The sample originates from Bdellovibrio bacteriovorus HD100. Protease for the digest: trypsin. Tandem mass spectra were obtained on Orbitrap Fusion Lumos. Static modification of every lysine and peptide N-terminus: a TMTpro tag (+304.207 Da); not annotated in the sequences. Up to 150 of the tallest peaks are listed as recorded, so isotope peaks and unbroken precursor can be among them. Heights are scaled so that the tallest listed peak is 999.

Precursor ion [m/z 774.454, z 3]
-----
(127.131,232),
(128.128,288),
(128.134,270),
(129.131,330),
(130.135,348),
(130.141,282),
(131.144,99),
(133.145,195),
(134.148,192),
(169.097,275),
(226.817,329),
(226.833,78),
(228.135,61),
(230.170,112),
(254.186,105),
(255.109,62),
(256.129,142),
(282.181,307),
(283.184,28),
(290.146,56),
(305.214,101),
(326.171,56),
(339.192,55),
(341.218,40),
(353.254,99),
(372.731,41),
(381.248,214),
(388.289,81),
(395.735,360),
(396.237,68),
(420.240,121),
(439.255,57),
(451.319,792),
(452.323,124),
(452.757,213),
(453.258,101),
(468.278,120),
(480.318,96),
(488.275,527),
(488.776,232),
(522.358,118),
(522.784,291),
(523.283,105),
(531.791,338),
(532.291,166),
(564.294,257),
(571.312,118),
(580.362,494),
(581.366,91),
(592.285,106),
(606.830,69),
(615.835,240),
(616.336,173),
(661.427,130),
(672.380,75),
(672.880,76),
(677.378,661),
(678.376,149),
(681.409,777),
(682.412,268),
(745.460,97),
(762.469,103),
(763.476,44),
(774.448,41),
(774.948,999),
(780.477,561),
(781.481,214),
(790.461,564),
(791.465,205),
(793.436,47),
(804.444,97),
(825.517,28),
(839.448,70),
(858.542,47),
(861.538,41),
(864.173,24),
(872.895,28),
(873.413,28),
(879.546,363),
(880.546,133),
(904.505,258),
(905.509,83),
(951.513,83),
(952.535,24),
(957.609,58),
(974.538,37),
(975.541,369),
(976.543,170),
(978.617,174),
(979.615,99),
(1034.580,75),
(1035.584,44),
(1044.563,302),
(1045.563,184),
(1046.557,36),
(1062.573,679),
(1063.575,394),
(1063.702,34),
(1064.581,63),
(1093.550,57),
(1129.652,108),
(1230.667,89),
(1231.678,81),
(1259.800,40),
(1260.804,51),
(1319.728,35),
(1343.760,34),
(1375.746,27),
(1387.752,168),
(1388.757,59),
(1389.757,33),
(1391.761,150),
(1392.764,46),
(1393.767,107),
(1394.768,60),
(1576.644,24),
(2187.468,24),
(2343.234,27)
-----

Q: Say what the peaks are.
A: 451.319 y1 +K | 580.362 y2 +E | 681.409 y3 +T | 780.477 y4 +V | 879.546 y5 +V | 978.617 y6 +V | 564.294 b3 +SGD | 677.378 b4 +L | 790.461 b5 +I | 904.505 b6 +N | 975.541 b7 +A | 1062.573 b8 +S | 1230.667 b10 +PA | 762.469 y4-H2O | 861.538 y5-H2O | 1044.563 b8-H2O | 1034.580 a8 | 169.097 internal-PA | 228.135 internal-IN | 256.129 internal-ASP | 282.181 internal-PAI | 341.218 internal-LIN | 381.248 internal-PAIV | 480.318 internal-PAIVV | 305.214 whole tag | 127.131 reporter | 128.128 reporter | 128.134 reporter | 129.131 reporter | 130.135 reporter | 130.141 reporter | 131.144 reporter | 133.145 reporter | 134.148 reporter | 283.184 internal-PAI M+1 | 452.323 y1 M+1 | 581.366 y2 M+1 | 678.376 b4 M+1 | 682.412 y3 M+1 | 763.476 y4-H2O M+1 | 781.481 y4 M+1 | 791.465 b5 M+1 | 880.546 y5 M+1 | 905.509 b6 M+1 | 976.543 b7 M+1 | 979.615 y6 M+1 | 1035.584 a8 M+1 | 1045.563 b8-H2O M+1 | 1046.557 b8-H2O M+2 | 1063.575 b8 M+1 | 1064.581 b8 M+2 | 1231.678 b10 M+1

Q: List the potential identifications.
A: SGDLINASPAIVVVTEK
Probability correct: 0.99
Looks chimeric with: DGDVLFFK (2+, m/z 774.95): 592.285 b3 | 745.460 y3 | 804.444 b5 | 858.542 y4 | 951.513 b6 | 957.609 y5 | 1129.652 y7